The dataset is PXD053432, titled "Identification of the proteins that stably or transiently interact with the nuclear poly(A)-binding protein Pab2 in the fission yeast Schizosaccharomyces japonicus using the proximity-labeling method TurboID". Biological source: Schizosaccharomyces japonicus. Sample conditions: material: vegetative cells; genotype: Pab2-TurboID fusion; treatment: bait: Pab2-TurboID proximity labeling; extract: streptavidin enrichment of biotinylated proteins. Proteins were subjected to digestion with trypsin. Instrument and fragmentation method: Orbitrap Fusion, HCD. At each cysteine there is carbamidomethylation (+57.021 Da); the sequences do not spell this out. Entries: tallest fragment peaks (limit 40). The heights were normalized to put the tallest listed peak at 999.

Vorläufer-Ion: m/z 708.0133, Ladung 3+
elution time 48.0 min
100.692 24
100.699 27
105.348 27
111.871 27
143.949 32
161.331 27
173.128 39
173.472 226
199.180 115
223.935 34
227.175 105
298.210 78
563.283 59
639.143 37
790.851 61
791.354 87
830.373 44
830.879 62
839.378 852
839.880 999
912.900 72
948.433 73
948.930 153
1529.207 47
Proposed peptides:
1. IIAFPPGHFFDSETGETTR	90%
Elemental formula: C97H140N24O30
Theoretical neutral mass: 2121.0167 Da
Precursor mass error: +0.6 ppm
Intensity explained: 83%
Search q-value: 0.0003
Precursor neutral mass: 2121.018 Da
Residues the ladder does not order: P6-T14, G15-R19
Peak labels:
563.283  y5+
790.851  y14++
839.378  y15++
912.900  y16++
948.433  y17++
227.175  b2+
298.210  b3+
830.373  y15-H2O++
199.180  a2+
791.354  y14++ isotope
830.879  y15-H2O++ isotope
839.880  y15++ isotope
948.930  y17++ isotope